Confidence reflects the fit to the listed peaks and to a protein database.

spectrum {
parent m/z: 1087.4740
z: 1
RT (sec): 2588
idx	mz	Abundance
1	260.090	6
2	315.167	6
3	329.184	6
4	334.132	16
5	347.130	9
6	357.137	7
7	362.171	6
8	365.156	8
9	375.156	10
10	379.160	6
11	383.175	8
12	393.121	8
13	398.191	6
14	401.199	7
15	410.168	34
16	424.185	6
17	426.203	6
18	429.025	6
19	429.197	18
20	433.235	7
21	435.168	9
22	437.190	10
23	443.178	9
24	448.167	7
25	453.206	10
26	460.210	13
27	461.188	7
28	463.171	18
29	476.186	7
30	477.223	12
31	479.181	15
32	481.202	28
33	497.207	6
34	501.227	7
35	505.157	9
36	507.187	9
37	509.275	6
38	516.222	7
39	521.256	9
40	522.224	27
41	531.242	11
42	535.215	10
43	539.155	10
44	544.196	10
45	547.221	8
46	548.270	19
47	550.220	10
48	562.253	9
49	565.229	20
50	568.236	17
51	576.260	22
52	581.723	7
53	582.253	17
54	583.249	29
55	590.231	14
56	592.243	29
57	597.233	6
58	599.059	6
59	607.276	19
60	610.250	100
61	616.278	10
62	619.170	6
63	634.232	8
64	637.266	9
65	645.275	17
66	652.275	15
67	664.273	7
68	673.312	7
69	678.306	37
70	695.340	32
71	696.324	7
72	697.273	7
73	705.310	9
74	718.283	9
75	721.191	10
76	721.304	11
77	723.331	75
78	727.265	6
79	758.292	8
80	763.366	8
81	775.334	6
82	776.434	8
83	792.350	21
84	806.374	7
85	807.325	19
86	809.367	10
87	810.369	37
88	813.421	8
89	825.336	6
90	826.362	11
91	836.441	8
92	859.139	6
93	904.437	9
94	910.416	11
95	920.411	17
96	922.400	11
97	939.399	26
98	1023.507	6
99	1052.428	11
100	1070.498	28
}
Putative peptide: FFDAELSQM
Confidence in the match: 0.99
Alternative assignments: nothing close
Modified residues: none; Precursor mass error: -2.3 ppm; Bonds covered: 5 of 8; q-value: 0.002; Neutral mass: 1086.467 Da; Order taken from the database: F1-D3, Q8-M9
What each peak is: 365.156 -> y3 | 607.276 -> y5 | 678.306 -> y6 | 410.168 -> b3 | 481.202 -> b4 | 610.250 -> b5 | 723.331 -> b6 | 810.369 -> b7 | 460.210 -> y4-H2O | 590.231 -> y5-NH3 | 775.334 -> y7-H2O | 922.400 -> y8-H2O | 592.243 -> b5-H2O | 705.310 -> b6-H2O | 792.350 -> b7-H2O | 920.411 -> b8-H2O | 453.206 -> a4 | 582.253 -> a5 | 695.340 -> a6 | 329.184 -> int(LSQ) | 401.199 -> int(AELS) | 429.197 -> int(DAEL)

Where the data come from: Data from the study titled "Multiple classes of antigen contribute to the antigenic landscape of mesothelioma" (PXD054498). The sample derives from Homo sapiens. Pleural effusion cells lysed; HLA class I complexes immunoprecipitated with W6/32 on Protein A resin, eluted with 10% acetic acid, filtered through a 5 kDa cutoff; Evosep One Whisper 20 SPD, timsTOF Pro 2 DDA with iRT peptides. Undigested sample; no protease applied. Acquisition was done on Bruker Daltonics timsTOF series.